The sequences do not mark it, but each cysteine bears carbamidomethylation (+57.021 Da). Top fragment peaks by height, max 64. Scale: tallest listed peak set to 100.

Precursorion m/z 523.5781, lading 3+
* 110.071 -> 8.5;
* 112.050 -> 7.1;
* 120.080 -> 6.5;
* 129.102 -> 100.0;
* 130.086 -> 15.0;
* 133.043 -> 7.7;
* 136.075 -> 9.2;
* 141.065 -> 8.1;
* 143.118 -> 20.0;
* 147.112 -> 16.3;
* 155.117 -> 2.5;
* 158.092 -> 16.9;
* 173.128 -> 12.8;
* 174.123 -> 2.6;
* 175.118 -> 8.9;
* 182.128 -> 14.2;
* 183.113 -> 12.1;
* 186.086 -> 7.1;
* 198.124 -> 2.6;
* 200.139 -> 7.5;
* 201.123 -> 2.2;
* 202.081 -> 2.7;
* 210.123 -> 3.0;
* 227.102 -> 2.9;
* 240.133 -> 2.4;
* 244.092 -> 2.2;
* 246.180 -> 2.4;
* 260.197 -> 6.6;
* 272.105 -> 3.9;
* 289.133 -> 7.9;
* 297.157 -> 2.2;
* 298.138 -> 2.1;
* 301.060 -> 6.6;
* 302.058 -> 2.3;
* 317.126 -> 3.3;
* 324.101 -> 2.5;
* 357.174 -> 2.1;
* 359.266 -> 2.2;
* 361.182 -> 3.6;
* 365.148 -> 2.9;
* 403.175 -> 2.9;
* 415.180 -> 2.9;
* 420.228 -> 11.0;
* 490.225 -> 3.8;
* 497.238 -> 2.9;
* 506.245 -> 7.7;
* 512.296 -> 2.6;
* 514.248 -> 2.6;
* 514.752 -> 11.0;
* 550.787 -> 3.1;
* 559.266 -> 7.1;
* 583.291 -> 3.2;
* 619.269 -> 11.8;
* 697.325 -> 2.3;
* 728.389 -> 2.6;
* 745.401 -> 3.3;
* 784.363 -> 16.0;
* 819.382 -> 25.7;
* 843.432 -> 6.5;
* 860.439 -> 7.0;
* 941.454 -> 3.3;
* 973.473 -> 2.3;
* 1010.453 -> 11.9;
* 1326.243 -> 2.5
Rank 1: (carb)-ICKNPESNYCLK [0.99]
PTMs: carbamylation on the N-terminus
Calculated mass: 1567.7123 Da
Error: +0.1 ppm
Share of listed intensity explained: 45%
Residues whose order the peaks leave open: I1-C2, K3-N4, P5-E6
Assignments:
* 110.071 -> 8.5 <?>;
* 112.050 -> 7.1 <?>;
* 120.080 -> 6.5 <?>;
* 129.102 -> 100.0 <a1>;
* 130.086 -> 15.0 <y1-NH3>;
* 133.043 -> 7.7 <immonium C(cam)>;
* 136.075 -> 9.2 <immonium Y>;
* 141.065 -> 8.1 <?>;
* 143.118 -> 20.0 <?>;
* 147.112 -> 16.3 <y1>;
* 155.117 -> 2.5 <?>;
* 158.092 -> 16.9 <?>;
* 173.128 -> 12.8 <?>;
* 174.123 -> 2.6 <?>;
* 175.118 -> 8.9 <?>;
* 182.128 -> 14.2 <?>;
* 183.113 -> 12.1 <?>;
* 186.086 -> 7.1 <?>;
* 198.124 -> 2.6 <?>;
* 200.139 -> 7.5 <?>;
* 201.123 -> 2.2 <?>;
* 202.081 -> 2.7 <int SN>;
* 210.123 -> 3.0 <?>;
* 227.102 -> 2.9 <int PE>;
* 240.133 -> 2.4 <?>;
* 244.092 -> 2.2 <?>;
* 246.180 -> 2.4 <?>;
* 260.197 -> 6.6 <y2>;
* 272.105 -> 3.9 <?>;
* 289.133 -> 7.9 <a2>;
* 297.157 -> 2.2 <?>;
* 298.138 -> 2.1 <?>;
* 301.060 -> 6.6 <?>;
* 302.058 -> 2.3 <?>;
* 317.126 -> 3.3 <b2>;
* 324.101 -> 2.5 <int YC>;
* 357.174 -> 2.1 <?>;
* 359.266 -> 2.2 <?>;
* 361.182 -> 3.6 <?>;
* 365.148 -> 2.9 <?>;
* 403.175 -> 2.9 <int CKN>;
* 415.180 -> 2.9 <?>;
* 420.228 -> 11.0 <y3>;
* 490.225 -> 3.8 <?>;
* 497.238 -> 2.9 <?>;
* 506.245 -> 7.7 <?>;
* 512.296 -> 2.6 <?>;
* 514.248 -> 2.6 <?>;
* 514.752 -> 11.0 <?>;
* 550.787 -> 3.1 <?>;
* 559.266 -> 7.1 <b4>;
* 583.291 -> 3.2 <y4>;
* 619.269 -> 11.8 <?>;
* 697.325 -> 2.3 <y5>;
* 728.389 -> 2.6 <?>;
* 745.401 -> 3.3 <?>;
* 784.363 -> 16.0 <y6>;
* 819.382 -> 25.7 <?>;
* 843.432 -> 6.5 <?>;
* 860.439 -> 7.0 <?>;
* 941.454 -> 3.3 <?>;
* 973.473 -> 2.3 <?>;
* 1010.453 -> 11.9 <y8>;
* 1326.243 -> 2.5 <?>

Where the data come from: Sample from Homo sapiens. The sample: material: lung tissue; clinical group: adjacent non-tumor lung; method: label-free LC-MS/MS, Q Exactive, basic reversed-phase fractionation; fraction: bRPLC fraction 06. The protein sample was treated with trypsin for digestion. Fragmentation was carried out by HCD.